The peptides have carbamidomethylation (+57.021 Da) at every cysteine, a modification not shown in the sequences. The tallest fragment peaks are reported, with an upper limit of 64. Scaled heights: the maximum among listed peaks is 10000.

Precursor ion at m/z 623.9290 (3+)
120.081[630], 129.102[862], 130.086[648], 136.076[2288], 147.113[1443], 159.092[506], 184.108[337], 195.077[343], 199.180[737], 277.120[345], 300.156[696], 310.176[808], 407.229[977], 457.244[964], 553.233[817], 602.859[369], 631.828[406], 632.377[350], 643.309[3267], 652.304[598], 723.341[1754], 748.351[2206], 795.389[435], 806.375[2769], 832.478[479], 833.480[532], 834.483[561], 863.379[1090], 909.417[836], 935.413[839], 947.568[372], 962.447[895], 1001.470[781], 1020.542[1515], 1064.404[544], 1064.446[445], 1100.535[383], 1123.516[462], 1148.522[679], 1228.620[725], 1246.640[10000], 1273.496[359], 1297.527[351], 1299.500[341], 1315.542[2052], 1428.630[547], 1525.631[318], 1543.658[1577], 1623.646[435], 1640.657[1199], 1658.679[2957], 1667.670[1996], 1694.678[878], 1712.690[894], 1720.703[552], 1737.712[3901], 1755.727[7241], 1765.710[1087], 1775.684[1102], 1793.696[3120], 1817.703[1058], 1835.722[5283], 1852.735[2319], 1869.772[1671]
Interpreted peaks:
147.113	y1
310.176	y2
457.244	y3
643.309	y5
806.375	y6
935.413	y7
1315.542	y10
1428.630	y11
1543.658	y12
1658.679	y13
1755.727	y14
1064.404	b9
129.102	y1-H2O
130.086	y1-NH3
1297.527	y10-H2O
1525.631	y12-H2O
1640.657	y13-H2O
1737.712	y14-H2O
195.077	b2-NH3
184.108	a2
1869.772	precursor
277.120	internal EF
120.081	imm. F
136.076	imm. Y
ID: NPDDITQEEYGEFYK plus a sodium ion in place of a proton (+21.982 Da), site not determined
Reliability: good, 90%
Protein's organism: Homo sapiens | Precursor neutral mass: 1868.765 Da

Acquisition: Species of origin: Homo sapiens. Experimental condition: strain: Jurkat T cells with Raji B cells; material: cell lysate; extract: Strep-Tactin affinity purification of PD-1 complexes. The digest was prepared with trypsin. Instrument | Orbitrap Fusion Lumos. Processing: isotope clusters collapsed and converted to charge 1; other peaks left as measured.